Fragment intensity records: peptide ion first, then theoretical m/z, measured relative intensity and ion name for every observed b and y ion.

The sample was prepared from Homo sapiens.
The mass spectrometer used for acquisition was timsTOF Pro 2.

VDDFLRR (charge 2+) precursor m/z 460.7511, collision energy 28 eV
330.130 44 b3
331.220 20 y2
477.198 100 b4
590.282 19 b5
591.373 87 y4
706.399 80 y5
746.383 19 b6
821.426 43 y6

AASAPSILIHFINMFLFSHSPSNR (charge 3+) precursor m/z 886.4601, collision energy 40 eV
230.114 17 b3
301.151 100 b4
349.172 76 y6²⁺
398.203 69 b5
466.223 33 y8²⁺
473.247 77 y4
485.235 39 b6
560.279 34 y5
596.299 44 y10²⁺
598.320 14 b7
697.338 14 y6
718.841 19 y12²⁺
733.895 51 b14²⁺
784.370 16 y7
824.488 14 b9
863.971 46 b16²⁺
917.446 74 y15²⁺
931.438 87 y8
973.988 43 y16²⁺
1030.530 54 y17²⁺
1044.522 36 y9
1049.551 16 b19²⁺
1108.615 41 b11
1130.588 69 y19²⁺
1179.115 61 y20²⁺
1191.591 54 y10
1214.633 54 y21²⁺
1221.699 14 b12
1258.149 47 y22²⁺
1335.742 17 b13
1436.674 39 y12
1549.758 51 y13
1696.826 14 y14

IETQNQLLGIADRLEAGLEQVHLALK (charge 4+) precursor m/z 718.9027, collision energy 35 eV
243.134 29 b2
260.197 49 y2
331.234 23 y3
340.726 28 y6²⁺
344.182 9 b3
404.756 34 y7²⁺
444.318 10 y4
469.277 44 y8²⁺
472.240 35 b4
581.377 23 y5
586.283 48 b5
589.848 32 y11²⁺
654.370 27 y12²⁺
680.445 77 y6
714.342 48 b6
726.894 59 b13²⁺
788.962 51 y14²⁺
808.504 46 y7
846.476 10 y15²⁺
847.957 49 b15²⁺
881.994 20 y16²⁺
937.547 37 y8
938.536 21 y17²⁺
940.510 40 b8
967.047 47 y18²⁺
997.531 25 b9
1023.589 38 y19²⁺
1050.631 10 y9
1080.131 100 y20²⁺
1107.652 11 y10
1201.182 45 y22²⁺
1265.211 46 y23²⁺